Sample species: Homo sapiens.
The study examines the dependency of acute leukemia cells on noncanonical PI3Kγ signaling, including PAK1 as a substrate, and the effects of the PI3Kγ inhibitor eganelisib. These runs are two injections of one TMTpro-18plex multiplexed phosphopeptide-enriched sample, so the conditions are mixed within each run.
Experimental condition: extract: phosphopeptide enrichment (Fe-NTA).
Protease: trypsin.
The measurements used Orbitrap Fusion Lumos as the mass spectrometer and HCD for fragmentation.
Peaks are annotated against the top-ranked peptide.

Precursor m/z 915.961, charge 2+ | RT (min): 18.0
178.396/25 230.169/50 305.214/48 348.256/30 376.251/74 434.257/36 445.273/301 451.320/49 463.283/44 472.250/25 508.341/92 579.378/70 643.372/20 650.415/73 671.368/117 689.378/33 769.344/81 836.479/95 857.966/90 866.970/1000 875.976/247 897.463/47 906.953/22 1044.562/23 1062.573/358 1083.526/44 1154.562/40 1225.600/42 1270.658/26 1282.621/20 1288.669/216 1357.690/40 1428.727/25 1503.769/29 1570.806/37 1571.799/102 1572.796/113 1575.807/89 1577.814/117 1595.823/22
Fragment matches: 451.320 is y1 +K[TMTpro], 508.341 is y2 +G, 579.378 is y3 +A, 650.415 is y4 +A, 836.479 is y6 +GE, 1062.573 is y8 +PE, 1288.669 is y10 +PE, 376.251 is b1 +[TMTpro]-A, 769.344 is b4 +S[Phospho]PE, 1044.562 is y8-H2O, 1270.658 is y10-H2O, 1357.690 is y11-H3PO4, 445.273 is b2-H3PO4, 671.368 is b4-H3PO4, 897.463 is b6-H3PO4, 1083.526 is b8-H3PO4, 1154.562 is b9-H3PO4, 1225.600 is b10-H3PO4, 1282.621 is b11-H3PO4, 348.256 is a1, 866.970 is precursor-H3PO4^2, 906.953 is precursor-H2O^2, 305.214 is intact tag
Top hit: [TMTpro]-AS[Phospho]PEPEGEAAGK[TMTpro] (confidence 99%)
PTMs: a TMTpro tag on the N-terminus, phosphorylation on S2 and a TMTpro tag on K12; Monoisotopic mass: 1829.9058 Da; Intensity explained: 72%; Cleavages seen: 8 of 11; From protein: Interferon regulatory factor 2-binding protein 1 (IRF2BP1, Q8IU81); Protein positions: 383-394; Species: Homo sapiens; Observed mass: 1829.907 Da